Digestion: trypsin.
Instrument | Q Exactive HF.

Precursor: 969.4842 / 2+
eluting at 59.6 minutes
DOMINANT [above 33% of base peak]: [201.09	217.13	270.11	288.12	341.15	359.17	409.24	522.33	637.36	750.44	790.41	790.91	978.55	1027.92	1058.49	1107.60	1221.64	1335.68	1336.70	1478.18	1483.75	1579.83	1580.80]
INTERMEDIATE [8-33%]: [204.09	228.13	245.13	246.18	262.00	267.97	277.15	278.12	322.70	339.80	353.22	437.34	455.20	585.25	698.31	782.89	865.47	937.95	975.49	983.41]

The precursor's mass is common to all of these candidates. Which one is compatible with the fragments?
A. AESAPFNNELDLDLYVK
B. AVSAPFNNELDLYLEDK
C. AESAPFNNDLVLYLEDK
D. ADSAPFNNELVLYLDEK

Answer: A
Counting the matched b and y ions gives 13 for A, 0 for B, 7 for C and 0 for D.

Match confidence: 0.99
Interpreted peaks: 270.11 [b3-H2O]; 790.91 [y13++ 13C]; 790.41 [y13++]; 288.12 [b3]; 1335.68 [y11]; 217.13 [PF-CO internal]; 522.33 [y4]; 341.15 [b4-H2O]; 1221.64 [y10]; 978.55 [y8]; 409.24 [y3]; 201.09 [b2]; 637.36 [y5]; 359.17 [PFN internal]; 750.44 [y6]; 1107.60 [y9]; 865.47 [y7]; 277.15 [LY internal]; 245.13 [PF internal]; 246.18 [y2]